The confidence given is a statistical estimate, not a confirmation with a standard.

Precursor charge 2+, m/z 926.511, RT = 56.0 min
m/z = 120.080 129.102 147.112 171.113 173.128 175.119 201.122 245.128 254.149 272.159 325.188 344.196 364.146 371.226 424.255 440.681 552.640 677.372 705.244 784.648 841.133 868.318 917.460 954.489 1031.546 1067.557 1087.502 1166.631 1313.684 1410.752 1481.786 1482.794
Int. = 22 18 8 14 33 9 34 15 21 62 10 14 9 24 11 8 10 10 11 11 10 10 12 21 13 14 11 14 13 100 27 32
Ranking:
1. TVAVAPFVLNYNGALFR (confident)
Calculated monoisotopic mass: 1851.0043 Da; Explained intensity: 78%; Backbone bonds with an ion: 10 of 16; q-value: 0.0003; Neutral mass: 1851.007 Da
Assigned peaks:
120.080 → imm(F)
171.113 → internal VA
173.128 → a2
175.119 → y1
201.122 → b2
245.128 → internal PF
254.149 → b3-H2O
272.159 → b3
344.196 → internal PFV
371.226 → b4
424.255 → b5-H2O
677.372 → y6
954.489 → y8
1067.557 → y9
1166.631 → y10
1313.684 → y11
1410.752 → y12
1481.786 → y13
1482.794 → y13 13C

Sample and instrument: This sample is of Arabidopsis thaliana origin. The proteins were cleaved with trypsin. Acquisition details: instrument Orbitrap Exploris 480, fragmentation HCD.